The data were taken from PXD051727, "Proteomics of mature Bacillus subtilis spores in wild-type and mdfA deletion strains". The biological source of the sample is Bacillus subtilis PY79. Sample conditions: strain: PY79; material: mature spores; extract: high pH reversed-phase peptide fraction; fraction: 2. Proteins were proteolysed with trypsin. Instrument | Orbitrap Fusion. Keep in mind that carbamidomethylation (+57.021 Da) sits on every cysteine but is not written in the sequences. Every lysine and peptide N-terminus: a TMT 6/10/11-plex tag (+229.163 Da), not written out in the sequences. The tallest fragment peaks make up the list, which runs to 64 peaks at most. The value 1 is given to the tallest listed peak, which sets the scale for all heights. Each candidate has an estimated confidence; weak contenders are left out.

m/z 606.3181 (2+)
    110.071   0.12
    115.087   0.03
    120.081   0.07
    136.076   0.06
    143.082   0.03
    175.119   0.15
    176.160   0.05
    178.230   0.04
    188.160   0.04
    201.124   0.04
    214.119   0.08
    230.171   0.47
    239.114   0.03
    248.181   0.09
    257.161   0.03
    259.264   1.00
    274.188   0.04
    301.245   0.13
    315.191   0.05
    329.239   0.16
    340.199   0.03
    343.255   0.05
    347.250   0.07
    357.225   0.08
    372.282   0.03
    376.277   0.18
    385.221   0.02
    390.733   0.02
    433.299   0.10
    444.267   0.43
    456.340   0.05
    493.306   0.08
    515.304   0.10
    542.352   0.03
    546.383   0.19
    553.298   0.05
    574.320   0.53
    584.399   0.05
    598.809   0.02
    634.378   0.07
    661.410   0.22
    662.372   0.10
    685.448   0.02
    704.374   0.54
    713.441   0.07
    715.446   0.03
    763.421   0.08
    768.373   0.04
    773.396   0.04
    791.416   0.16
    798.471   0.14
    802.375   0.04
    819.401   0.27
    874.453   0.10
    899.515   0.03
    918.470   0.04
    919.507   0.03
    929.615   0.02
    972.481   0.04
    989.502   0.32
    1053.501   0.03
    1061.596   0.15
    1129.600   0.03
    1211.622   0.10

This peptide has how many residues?
8 residues in total.

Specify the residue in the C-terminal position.
Arginine [R].

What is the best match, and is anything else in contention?
VN(+0.98)AFEM(+15.99)VR
Assignment confidence: firm

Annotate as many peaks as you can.
704.374 y6-CH4SO | 574.320 precursor-CH4SO^2 | 230.171 tag ion | 444.267 b2 | 819.401 y7-CH4SO | 329.239 b1 | 791.416 b5 | 175.119 y1 | 301.245 a1 | 874.453 b6-CH4SO | 515.304 b3 | 662.372 b4 | 763.421 a5 | 357.225 y3-CH4SO | 634.378 a4 | 120.081 imm. F | 768.373 y6 | 274.188 y2 | 257.161 y2-NH3

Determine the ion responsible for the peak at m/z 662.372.
The ion observed at m/z 662.372 is b4. It represents the first 4 residues (VNAF), charge 1+.